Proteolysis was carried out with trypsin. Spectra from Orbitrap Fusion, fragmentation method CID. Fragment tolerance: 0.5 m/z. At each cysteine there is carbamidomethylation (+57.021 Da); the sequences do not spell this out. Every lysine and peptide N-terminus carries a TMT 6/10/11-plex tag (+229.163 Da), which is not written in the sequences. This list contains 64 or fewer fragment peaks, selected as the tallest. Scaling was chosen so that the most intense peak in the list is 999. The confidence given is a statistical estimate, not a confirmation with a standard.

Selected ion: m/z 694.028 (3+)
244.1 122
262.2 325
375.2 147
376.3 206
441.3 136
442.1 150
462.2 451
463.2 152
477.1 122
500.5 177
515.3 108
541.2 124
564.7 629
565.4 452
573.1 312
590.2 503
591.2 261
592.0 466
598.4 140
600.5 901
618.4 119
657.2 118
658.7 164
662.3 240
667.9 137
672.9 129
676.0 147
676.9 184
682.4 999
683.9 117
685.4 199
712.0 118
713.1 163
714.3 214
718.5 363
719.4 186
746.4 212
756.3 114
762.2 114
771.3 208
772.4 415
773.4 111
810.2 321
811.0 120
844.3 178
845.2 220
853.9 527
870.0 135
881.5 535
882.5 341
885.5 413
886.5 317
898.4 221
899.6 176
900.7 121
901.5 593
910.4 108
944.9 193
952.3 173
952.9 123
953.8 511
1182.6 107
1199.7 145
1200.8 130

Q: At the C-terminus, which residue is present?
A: R (arginine).

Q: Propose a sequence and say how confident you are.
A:
  WVEQINEAYQQSISR (confidence 99%)

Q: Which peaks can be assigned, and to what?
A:
- y2+ +SR, 262.2
- y3+ +I, 375.2
- y4+ +S, 462.2
- y5+ +Q, 590.2
- y6+ +Q, 718.5
- y7+ +Y, 881.5
- y7++, 441.3
- y8+ +A, 952.3
- y8++, 477.1
- y9++ +E, 541.2
- y10++ +N, 598.4
- b2+ +WV, 515.3
- b4+ +EQ, 772.4
- b5+ +I, 885.5
- b7++ +NE, 564.7
- b8+ +A, 1199.7
- b8++, 600.5
- b11++ +YQQ, 810.2
- b12++ +S, 853.9
- b13++ +I, 910.4
- b14++ +S, 953.8
- y2-H2O+, 244.1
- b9-H2O++, 672.9
- y4+ isotope, 463.2
- y5+ isotope, 591.2
- y6+ isotope, 719.4
- b4+ isotope, 773.4
- y7+ isotope, 882.5
- b8+ isotope, 1200.8

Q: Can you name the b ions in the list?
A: b2, b4, b5, b7, b8, b11, b12, b13 and b14.

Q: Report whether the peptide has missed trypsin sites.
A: No site was missed.

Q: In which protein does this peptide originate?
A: RhoGEF domain (PAPYR_6273, A0ABQ8UHZ3), residues 716 to 730.

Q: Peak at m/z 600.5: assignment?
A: m/z 600.5 is identified as b8++, representing the first 8 residues (WVEQINEA), charge 2+.